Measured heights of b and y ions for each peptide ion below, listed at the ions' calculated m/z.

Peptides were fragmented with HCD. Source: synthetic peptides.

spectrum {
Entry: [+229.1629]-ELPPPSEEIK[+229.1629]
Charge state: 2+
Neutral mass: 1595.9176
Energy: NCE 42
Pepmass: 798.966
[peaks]
	359.213	100 = b1+
	376.276	24 = y1+
	466.269	5 = y6++
	472.297	26 = b2+
	489.360	12 = y2+
	514.795	14 = y7++
	563.321	2 = y8++
	569.350	7 = b3+
	618.402	7 = y3+
	747.445	4 = y4+
	834.477	7 = y5+
	931.530	13 = y6+
	1028.583	13 = y7+
	1125.635	6 = y8+
}

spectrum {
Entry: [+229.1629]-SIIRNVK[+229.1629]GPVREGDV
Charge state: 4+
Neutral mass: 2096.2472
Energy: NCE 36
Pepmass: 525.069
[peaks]
	118.086	32 = y1+
	233.113	19 = y2+
	317.202	16 = b1+
	350.239	78 = b4++
	386.203	8 = y7++
	407.261	30 = b5++
	414.714	5 = y8++
	423.952	27 = b7+++
	430.286	84 = b2+
	442.959	51 = b8+++
	456.795	11 = b6++
	475.310	5 = b9+++
	508.333	76 = b10+++
	518.969	5 = y12+++
	543.370	49 = b3+
	556.663	8 = y13+++
	575.278	5 = y5+
	593.343	100 = y9++
	594.358	24 = y14+++
	642.877	41 = y10++
	699.899	62 = y11++
	771.400	16 = y7+
	828.421	32 = y8+
}

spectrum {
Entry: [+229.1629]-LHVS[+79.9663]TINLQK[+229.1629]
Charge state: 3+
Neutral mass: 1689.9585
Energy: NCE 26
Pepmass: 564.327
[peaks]
	240.660	4 = b2++
	252.671	5 = y2++
	290.194	7 = b3++
	309.213	9 = y3++
	343.254	4 = b1+
	366.234	60 = y4++
	373.694	8 = b4++
	376.276	68 = y1+
	422.776	14 = y5++
	424.217	5 = b5++
	473.300	1 = y6++
	480.313	21 = b2+
	480.759	9 = b6++
	504.334	100 = y2+
	537.781	47 = b7++
	579.382	10 = b3+
	594.323	12 = b8++
	617.418	38 = y3+
	658.352	2 = b9++
	731.461	48 = y4+
	844.545	4 = y5+
	960.512	1 = b6+
	1074.555	1 = b7+
}

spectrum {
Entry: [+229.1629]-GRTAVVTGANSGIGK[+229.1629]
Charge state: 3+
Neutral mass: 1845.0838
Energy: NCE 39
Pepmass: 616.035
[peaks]
	222.150	2 = b2++
	272.674	2 = b3++
	273.694	1 = y3++
	308.192	5 = b4++
	357.727	10 = b5++
	376.276	16 = y1+
	407.261	10 = b6++
	433.297	100 = y2+
	443.293	3 = b2+
	457.785	10 = b7++
	486.295	36 = b8++
	521.814	28 = b9++
	546.381	19 = y3+
	578.835	39 = b10++
	603.403	38 = y4+
	616.364	48 = y11++
	622.351	12 = b11++
	650.862	19 = b12++
	651.883	2 = y12++
	690.435	25 = y5+
	707.404	5 = b13++
	714.446	9 = b5+
	735.915	1 = b14++
	804.478	10 = y6+
	813.514	5 = b6+
	875.515	3 = y7+
	914.562	2 = b7+
	932.536	5 = y8+
	971.584	6 = b8+
	1033.584	3 = y9+
	1042.621	4 = b9+
	1156.664	2 = b10+
	1300.717	2 = b12+
}

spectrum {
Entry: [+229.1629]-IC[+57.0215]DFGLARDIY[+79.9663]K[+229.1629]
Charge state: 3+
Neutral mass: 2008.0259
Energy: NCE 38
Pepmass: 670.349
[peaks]
	343.254	34 = b1+
	366.698	5 = y3++
	376.276	27 = y1+
	424.212	3 = y4++
	502.262	11 = y5++
	503.285	8 = b2+
	537.781	8 = y6++
	581.816	23 = b8++
	594.323	3 = y7++
	618.312	100 = b3+
	619.305	51 = y2+
	622.834	7 = y8++
	639.329	45 = b9++
	695.871	9 = b10++
	696.368	83 = y9++
	732.389	27 = y3+
	753.881	5 = y10++
	765.380	6 = b4+
	817.386	3 = b11++
	822.402	31 = b5+
	833.897	11 = y11++
	847.416	21 = y4+
	935.486	13 = b6+
	1006.523	6 = b7+
}

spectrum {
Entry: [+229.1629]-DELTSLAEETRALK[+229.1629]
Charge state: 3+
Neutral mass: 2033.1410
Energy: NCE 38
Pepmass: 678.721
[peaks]
	345.197	56 = b1+
	358.753	6 = y4++
	376.276	77 = y1+
	409.276	100 = y5++
	473.798	40 = y6++
	474.240	42 = b2+
	489.360	32 = y2+
	560.397	53 = y3+
	573.838	10 = y8++
	587.324	33 = b3+
	630.380	10 = y9++
	673.896	15 = y10++
	688.371	23 = b4+
	724.420	21 = y11++
	737.883	16 = b11++
	773.402	4 = b12++
	775.404	41 = b5+
	780.962	27 = y12++
	817.546	5 = y5+
	829.944	6 = b13++
	845.483	29 = y13++
	888.488	26 = b6+
	946.588	7 = y6+
	959.525	26 = b7+
	1075.631	6 = y7+
	1088.567	20 = b8+
	1146.668	9 = y8+
	1217.610	14 = b9+
	1346.784	5 = y10+
}

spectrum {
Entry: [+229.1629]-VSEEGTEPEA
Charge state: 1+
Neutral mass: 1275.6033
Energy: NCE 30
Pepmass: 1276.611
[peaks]
	219.098	3 = y2+
	316.150	40 = y3+
	329.239	70 = b1+
	416.271	32 = b2+
	545.313	52 = b3+
	674.356	69 = b4+
	731.377	35 = b5+
	832.425	47 = b6+
	961.468	100 = b7+
	1187.563	2 = b9+
}

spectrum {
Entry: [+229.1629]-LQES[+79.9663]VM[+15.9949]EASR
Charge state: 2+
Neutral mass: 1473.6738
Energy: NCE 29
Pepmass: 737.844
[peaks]
	175.119	80 = y1+
	262.151	29 = y2+
	333.188	98 = y3+
	343.254	100 = b1+
	462.231	38 = y4+
	471.313	51 = b2+
	600.355	59 = b3+
	609.266	26 = y5+
	708.334	64 = y6+
	875.333	9 = y7+
	1013.458	9 = b6+
	1142.500	16 = b7+
	1213.537	11 = b8+
	1300.569	7 = b9+
}

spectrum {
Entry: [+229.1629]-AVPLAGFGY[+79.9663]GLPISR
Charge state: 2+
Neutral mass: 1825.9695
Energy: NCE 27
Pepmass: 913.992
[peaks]
	175.119	9 = y1+
	262.151	15 = y2+
	301.207	23 = b1+
	400.276	100 = b2+
	472.288	20 = y4+
	497.328	1 = b3+
	585.372	1 = y5+
	610.413	9 = b4+
	642.393	3 = y6+
	681.450	10 = b5+
	714.358	8 = y13++
	738.471	3 = b6+
	763.892	4 = y14++
	885.540	4 = b7+
	1089.513	2 = y9+
	1146.534	10 = y10+
	1185.591	2 = b9+
	1217.571	6 = y11+
	1242.612	1 = b10+
	1355.696	13 = b11+
	1427.708	51 = y13+
	1526.777	6 = y14+
	1565.833	5 = b13+
}

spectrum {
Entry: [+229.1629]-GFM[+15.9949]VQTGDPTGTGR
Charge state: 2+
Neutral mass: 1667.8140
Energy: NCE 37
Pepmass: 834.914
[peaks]
	175.119	5 = y1+
	232.140	2 = y2+
	287.192	8 = b1+
	333.188	1 = y3+
	390.210	3 = y4+
	434.260	10 = b2+
	581.295	3 = b3+
	588.310	100 = y6+
	680.364	2 = b4+
	760.358	4 = y8+
	808.422	1 = b5+
	861.406	2 = y9+
	989.465	2 = y10+
	1081.519	4 = b8+
	1088.533	2 = y11+
}